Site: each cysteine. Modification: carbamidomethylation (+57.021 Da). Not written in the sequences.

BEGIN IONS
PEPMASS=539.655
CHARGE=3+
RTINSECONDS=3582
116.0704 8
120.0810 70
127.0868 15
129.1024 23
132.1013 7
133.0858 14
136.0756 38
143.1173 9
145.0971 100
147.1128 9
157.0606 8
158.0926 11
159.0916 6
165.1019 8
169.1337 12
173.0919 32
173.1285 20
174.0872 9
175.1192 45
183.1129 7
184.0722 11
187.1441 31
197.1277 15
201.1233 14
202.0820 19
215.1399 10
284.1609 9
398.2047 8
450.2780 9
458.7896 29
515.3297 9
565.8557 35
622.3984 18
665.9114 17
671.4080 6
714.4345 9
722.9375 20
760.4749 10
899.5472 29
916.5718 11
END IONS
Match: TANSLTLPVLRYLR [high]
Modified residues: none
Molecular formula: C73H125N21O20
Calculated mass: 1615.9410 Da
Bonds covered: 7 of 13
Matched peaks:
- a2, 145.0971
- y1, 175.1192
- imm(Y), 136.0756
- y9²⁺, 565.8557
- b2, 173.0919
- internal LT-CO, 187.1441
- y7-NH3, 899.5472
- y7²⁺, 458.7896
- y12²⁺, 722.9375
- internal SL-CO, 173.1285
- internal NS, 202.0820
- y10²⁺, 622.3984
- y11²⁺, 665.9114
- internal PV, 197.1277
- internal SL, 201.1233
- internal PV-CO, 169.1337
- y7, 916.5718
- internal NS-H2O, 184.0722
- y1-NH3, 158.0926
- internal LT, 215.1399
- y8²⁺, 515.3297
- y7-NH3²⁺, 450.2780
- internal NS-CO, 174.0872
- internal SL-H2O, 183.1129

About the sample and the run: The digestion used trypsin. Peptides were fragmented with HCD.